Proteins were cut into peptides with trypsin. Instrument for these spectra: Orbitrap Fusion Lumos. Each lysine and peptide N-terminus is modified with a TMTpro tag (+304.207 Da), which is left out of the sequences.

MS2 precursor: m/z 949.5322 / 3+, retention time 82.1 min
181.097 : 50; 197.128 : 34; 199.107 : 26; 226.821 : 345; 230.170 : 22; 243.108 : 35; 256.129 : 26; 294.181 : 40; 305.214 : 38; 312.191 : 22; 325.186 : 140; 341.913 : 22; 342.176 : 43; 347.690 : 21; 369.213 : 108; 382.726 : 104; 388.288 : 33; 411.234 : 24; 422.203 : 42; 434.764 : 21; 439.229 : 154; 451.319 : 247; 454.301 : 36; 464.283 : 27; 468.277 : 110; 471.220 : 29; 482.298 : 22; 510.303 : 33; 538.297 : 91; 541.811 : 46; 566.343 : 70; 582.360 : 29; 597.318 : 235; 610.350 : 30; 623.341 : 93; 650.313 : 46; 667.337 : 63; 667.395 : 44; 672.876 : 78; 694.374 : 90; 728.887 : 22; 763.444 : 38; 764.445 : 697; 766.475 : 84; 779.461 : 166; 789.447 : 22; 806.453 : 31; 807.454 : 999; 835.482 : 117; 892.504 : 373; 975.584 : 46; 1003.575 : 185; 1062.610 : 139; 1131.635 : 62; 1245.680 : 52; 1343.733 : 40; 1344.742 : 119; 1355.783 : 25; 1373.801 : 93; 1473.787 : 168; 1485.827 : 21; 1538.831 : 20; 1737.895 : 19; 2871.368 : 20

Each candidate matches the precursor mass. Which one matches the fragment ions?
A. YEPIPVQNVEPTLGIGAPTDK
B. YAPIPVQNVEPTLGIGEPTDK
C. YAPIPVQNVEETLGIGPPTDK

A, sequence YEPIPVQNVEPTLGIGAPTDK. Matched b and y ions per candidate: 18 for A, 6 for B and 6 for C.

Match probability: 0.99
Interpreted peaks: 451.319 is y1 | 566.343 is y2 | 667.395 is y3 | 764.445 is y4 | 382.726 is y4²⁺ | 835.482 is y5 | 892.504 is y6 | 1062.610 is y8 | 1373.801 is y11 | 468.277 is b1 | 597.318 is b2 | 694.374 is b3 | 807.454 is b4 | 1003.575 is b6 | 1131.635 is b7 | 1245.680 is b8 | 1344.742 is b9 | 1473.787 is b10 | 1355.783 is y11-H2O | 789.447 is b4-H2O | 779.461 is a4 | 975.584 is a6 | 181.097 is internal PT-H2O | 197.128 is internal PV | 199.107 is internal PT | 243.108 is internal QN | 294.181 is internal PTL-H2O | 312.191 is internal PTL | 325.186 is internal PVQ | 342.176 is internal VQN | 369.213 is internal PTLG | 439.229 is internal PVQN | 471.220 is internal QNVE | 482.298 is internal PTLGI | 538.297 is internal PVQNV | 667.337 is internal PVQNVE | 305.214 is cleaved tag